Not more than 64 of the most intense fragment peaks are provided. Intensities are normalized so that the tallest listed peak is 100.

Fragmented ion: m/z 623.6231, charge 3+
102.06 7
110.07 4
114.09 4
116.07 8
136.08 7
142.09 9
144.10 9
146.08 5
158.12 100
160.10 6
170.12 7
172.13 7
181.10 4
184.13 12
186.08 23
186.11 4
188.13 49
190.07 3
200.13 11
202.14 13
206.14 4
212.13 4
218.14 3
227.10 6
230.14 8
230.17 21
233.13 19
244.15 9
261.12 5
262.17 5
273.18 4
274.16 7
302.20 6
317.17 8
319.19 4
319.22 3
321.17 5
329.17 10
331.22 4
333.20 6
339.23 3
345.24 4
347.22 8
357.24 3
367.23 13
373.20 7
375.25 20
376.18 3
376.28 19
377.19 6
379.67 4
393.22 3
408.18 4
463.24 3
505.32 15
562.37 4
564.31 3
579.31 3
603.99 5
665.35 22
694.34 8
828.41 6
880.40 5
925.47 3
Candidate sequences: {"[TMT6plex]-HM[Oxidation]EDGEPYC[Carbamidomethyl]EK[TMT6plex]": "confident"}
PTMs: a TMT 6/10/11-plex tag on the N-terminus, oxidation on M2, carbamidomethylation on C9 and a TMT 6/10/11-plex tag on K11
Formula: C73[13C]8H123N17[15N]2O27S2
Monoisotopic mass: 1867.8486 Da
Error: -0.6 ppm
Intensity explained: 26%
Backbone bonds with an ion: 8 of 10
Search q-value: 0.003
Protein: LIM domain-binding protein 3 (Ldb3, Q9JKS4)
Protein positions: 645-655
Organism: Mus musculus
Neutral mass: 1867.847 Da
Termini: one end was not made by the enzyme
Order not fixed by the main ion series: M2-D4
Peaks accounted for: y(1) +K[TMT6plex] (376.28); y(2) +E (505.32); y(3) +C[Carbamidomethyl] (665.35); y(4) +Y (828.41); y(5) +P (925.47); y(5)²⁺ (463.24); b(1) +[TMT6plex]-H (367.23); b(4)²⁺ +M[Oxidation]ED (379.67); b(5)²⁺ +G (408.18); y(2)-H2O²⁺ (244.15); b(3)-CH4SO (579.31); b(4)-CH4SO (694.34); b(6)-CH4SO (880.40); a(1) (339.23); imm E (102.06); imm H (110.07); imm Y (136.08); cleaved tag (230.17)

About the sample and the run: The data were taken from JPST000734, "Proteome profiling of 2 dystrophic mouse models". Sample source (organism): Mus musculus. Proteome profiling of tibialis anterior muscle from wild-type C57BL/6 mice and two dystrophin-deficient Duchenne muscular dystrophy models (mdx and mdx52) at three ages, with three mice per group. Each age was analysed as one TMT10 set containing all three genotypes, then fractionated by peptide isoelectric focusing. Conditions of this sample: strain: C57BL/6 background; material: tibialis anterior muscle; health: mixed: healthy and Duchenne muscular dystrophy models; time: 16 weeks of age; multiplexed genotypes: wild type, mdx, mdx52 (3 mice each); fraction: IEF fraction 43. Protease: trypsin. Instrument = Q Exactive; fragmentation = HCD.